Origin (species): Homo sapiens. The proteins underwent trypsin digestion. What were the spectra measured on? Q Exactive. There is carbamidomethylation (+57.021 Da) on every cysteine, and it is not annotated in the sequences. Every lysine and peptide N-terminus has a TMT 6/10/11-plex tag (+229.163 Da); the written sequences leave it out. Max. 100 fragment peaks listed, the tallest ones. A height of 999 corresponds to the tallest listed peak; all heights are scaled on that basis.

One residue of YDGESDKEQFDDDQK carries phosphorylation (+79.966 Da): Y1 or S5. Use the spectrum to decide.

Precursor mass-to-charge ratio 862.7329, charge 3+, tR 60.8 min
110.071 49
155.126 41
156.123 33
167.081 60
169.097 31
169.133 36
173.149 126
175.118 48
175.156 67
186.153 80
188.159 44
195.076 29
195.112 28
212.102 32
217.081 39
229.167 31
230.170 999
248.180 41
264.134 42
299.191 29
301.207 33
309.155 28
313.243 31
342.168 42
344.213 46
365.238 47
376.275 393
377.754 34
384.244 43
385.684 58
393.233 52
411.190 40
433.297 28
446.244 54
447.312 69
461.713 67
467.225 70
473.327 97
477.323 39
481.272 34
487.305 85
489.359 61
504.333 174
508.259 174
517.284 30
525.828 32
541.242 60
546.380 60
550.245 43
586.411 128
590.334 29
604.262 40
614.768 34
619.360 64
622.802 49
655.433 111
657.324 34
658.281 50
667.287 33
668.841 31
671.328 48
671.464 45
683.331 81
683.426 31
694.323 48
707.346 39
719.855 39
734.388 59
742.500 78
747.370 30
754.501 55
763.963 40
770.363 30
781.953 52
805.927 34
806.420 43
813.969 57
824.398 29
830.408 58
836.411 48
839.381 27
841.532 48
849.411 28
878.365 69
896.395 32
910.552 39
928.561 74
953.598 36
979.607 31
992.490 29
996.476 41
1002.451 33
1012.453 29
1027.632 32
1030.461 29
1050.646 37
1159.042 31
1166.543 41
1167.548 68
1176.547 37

S5 bears the modification, and the peptide is YDGES[Phospho]DKEQFDDDQK. Fits S5, not Y1: b1 at 393.233, b2 at 508.259 and b4 at 694.323.

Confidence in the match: 99%
Fragment matches: {"230.17": "tag ion", "365.24": "a1", "376.28": "y1", "393.23": "b1", "487.31": "y2-NH3", "504.33": "y2", "508.26": "b2", "619.36": "y3", "694.32": "b4", "734.39": "y4", "805.93": "y9^2", "849.41": "y5", "878.37": "b6-H3PO4", "996.48": "y6", "1002.45": "y12-H2O^2"}